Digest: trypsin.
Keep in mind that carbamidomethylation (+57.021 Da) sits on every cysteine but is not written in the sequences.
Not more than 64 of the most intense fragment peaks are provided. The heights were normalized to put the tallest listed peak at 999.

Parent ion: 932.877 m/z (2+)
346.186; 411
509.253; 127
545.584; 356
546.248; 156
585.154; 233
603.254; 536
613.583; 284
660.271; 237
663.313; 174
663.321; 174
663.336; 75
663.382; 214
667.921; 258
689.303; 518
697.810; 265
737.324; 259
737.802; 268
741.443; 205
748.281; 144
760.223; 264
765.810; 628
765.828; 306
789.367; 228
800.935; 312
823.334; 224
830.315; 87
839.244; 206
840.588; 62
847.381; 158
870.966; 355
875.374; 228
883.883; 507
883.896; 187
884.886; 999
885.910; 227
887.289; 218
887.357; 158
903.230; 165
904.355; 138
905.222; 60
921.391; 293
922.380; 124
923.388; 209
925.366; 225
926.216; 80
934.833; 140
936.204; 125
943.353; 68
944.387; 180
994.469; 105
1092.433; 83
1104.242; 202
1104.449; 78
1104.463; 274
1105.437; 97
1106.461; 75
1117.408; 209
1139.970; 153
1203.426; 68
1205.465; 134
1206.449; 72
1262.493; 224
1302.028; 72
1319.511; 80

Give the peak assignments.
{"346.186": "y4", "509.253": "y5", "663.321": "y7", "830.315": "y8", "887.357": "y9", "1205.465": "y12", "1262.493": "y13", "1319.511": "y14", "765.810": "y17(2+)", "904.355": "y20(2+)", "603.254": "b8", "660.271": "b9", "921.391": "b11", "789.367": "y9-98", "1104.449": "b14-98", "883.883": "p-98(2+)"}

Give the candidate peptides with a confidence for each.
GYGGGPGGGNFGGS(ph)PGYGGGR (99%)

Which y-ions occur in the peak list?
y4, y5, y7, y8, y9, y12, y13, y14, y17 and y20.